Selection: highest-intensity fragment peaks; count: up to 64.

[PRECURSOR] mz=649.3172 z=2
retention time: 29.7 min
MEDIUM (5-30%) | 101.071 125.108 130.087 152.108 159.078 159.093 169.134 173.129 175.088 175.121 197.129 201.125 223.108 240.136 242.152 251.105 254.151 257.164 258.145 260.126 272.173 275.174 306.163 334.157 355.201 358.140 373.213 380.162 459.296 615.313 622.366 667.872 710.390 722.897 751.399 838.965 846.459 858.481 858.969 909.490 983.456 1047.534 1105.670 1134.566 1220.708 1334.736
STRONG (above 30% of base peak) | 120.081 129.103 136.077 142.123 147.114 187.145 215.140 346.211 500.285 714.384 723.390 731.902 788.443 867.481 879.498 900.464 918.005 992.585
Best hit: YSFWVDPAANK
Confidence: very strong, 99%
Formula: C62H84N14O17 | Theoretical neutral mass: 1296.6139 Da | Precursor error: +4.6 ppm | Share of listed intensity explained: 33% | Neutral mass: 1296.620 Da | Order not fixed by the main ion series: P7-N10
Matched peaks:
ion	m/z
imm. F	120.081
y1-18	129.103
y1-17	130.087
imm. Y	136.077
y1	147.114
imm. W	159.093
a2	223.108
int(PAA)	240.136
b2	251.105
b3-18	380.162
y5	500.285
y6	615.313
y7	714.384
y8	900.464
y9	1047.534
y10	1134.566
Likely co-fragmented peptide: LTGTIQNDILKEYIAQK [z=3] - b2 215.140, y2 275.174, y3 346.211, b4 373.213, y4 459.296, y6 751.399, y7 879.498, y8 992.585, y9 1105.670, y11 1334.736

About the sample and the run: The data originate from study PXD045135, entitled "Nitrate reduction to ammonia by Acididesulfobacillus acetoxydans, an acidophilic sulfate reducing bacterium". The analysed material came from Acididesulfobacillus acetoxydans. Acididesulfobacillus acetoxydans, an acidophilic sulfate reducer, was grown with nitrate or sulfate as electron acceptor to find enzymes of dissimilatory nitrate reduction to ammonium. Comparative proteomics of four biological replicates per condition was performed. Sample conditions: strain: DSM 29876; material: cells; medium: anoxic basal medium with glycerol and yeast extract; time: mid-exponential phase; treatment: nitrate as electron acceptor (20 mM nitrate). The digest was prepared with trypsin. For these measurements the instrument was Orbitrap Exploris 480 and fragmentation was done by HCD.